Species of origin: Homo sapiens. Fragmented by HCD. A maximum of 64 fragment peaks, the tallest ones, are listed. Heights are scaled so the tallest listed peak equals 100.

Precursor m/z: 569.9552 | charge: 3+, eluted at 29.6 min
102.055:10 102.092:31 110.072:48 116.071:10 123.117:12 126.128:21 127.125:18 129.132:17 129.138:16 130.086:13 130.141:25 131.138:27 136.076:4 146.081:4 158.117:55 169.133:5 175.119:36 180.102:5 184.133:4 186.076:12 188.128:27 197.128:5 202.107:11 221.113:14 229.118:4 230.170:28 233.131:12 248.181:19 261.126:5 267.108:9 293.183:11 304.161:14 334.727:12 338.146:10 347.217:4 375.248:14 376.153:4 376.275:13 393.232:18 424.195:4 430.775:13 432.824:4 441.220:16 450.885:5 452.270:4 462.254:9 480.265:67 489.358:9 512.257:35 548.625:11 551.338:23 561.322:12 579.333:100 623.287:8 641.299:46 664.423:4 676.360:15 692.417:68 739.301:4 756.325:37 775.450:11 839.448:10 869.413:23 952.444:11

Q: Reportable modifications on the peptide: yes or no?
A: Yes. On the peptide: oxidation on M7.

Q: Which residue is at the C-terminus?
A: Arginine, symbol R.

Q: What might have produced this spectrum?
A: {"TKYSVIM(+15.99)LDEAHER": 0.99}

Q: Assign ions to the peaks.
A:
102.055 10 immonium E
102.092 31 ?
110.072 48 immonium H
116.071 10 ?
123.117 12 ?
126.128 21 ?
127.125 18 ?
129.132 17 ?
129.138 16 ?
130.086 13 ?
130.141 25 ?
131.138 27 ?
136.076 4 immonium Y
146.081 4 ?
158.117 55 ?
169.133 5 ?
175.119 36 y1
180.102 5 ?
184.133 4 ?
186.076 12 ?
188.128 27 ?
197.128 5 ?
202.107 11 ?
221.113 14 y3++
229.118 4 ?
230.170 28 ?
233.131 12 ?
248.181 19 ?
261.126 5 ?
267.108 9 ?
293.183 11 ?
304.161 14 y2
334.727 12 ?
338.146 10 int. EAH
347.217 4 ?
375.248 14 ?
376.153 4 int. M(+15.99)LD
376.275 13 ?
393.232 18 ?
424.195 4 y3-NH3
430.775 13 ?
432.824 4 ?
441.220 16 y3
450.885 5 ?
452.270 4 ?
462.254 9 ?
480.265 67 ?
489.358 9 ?
512.257 35 y4
548.625 11 ?
551.338 23 ?
561.322 12 ?
579.333 100 ?
623.287 8 y5-H2O
641.299 46 y5
664.423 4 ?
676.360 15 ?
692.417 68 ?
739.301 4 y6-NH3
756.325 37 y6
775.450 11 ?
839.448 10 ?
869.413 23 y7
952.444 11 y8-CH4SO

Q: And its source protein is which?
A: Probable ATP-dependent RNA helicase DHX35 (DHX35, Q9H5Z1), residues 168 to 181.

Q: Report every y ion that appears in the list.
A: y1, y2, y3, y4, y5, y6 and y7.